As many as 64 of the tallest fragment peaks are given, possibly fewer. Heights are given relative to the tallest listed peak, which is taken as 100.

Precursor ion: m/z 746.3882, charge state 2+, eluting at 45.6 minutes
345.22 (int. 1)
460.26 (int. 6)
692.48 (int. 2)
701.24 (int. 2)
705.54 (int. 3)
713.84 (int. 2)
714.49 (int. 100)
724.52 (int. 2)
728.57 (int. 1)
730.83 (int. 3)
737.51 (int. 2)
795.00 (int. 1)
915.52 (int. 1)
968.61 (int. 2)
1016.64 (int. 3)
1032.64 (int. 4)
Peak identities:
345.22 b1
460.26 b2
737.51 p-H2O^2+
915.52 b6
1016.64 b7
1032.64 y9
Peptide candidates:
* [+229.1629]-DDQLTLTPM[+15.9949]GR (0.90)
PTMs: a TMT 6/10/11-plex tag on the N-terminus and oxidation on M9
Elemental formula: C59[13C]4H107N16[15N]O22S
Theoretical neutral mass: 1490.7602 Da
Matched intensity: 13%
Bond coverage: 4 of 10
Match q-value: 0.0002
From protein: ATP-dependent RNA helicase DHX33 (DHX33, Q9H6R0)
Residues: 485-495
Organism: Homo sapiens
Measured neutral mass: 1490.762 Da
Residues whose order the peaks leave open: Q3-L6, P8-R11

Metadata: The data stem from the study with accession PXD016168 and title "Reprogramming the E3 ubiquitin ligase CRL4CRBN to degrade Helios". The sample material stems from Homo sapiens. The sample: run type: fraction series; strain: Jurkat; material: cells; health: T-cell acute lymphoblastic leukemia cell line; time: 4 hours; tmt channels: vehicle (DMSO) x3, ALV1 1 µM, ALV2 1 µM; fraction: 17. Digested with trypsin. The mass spectrometer used was Orbitrap Fusion Lumos, with CID as the fragmentation method. Fragment masses are of low resolution, good to about 0.5 m/z.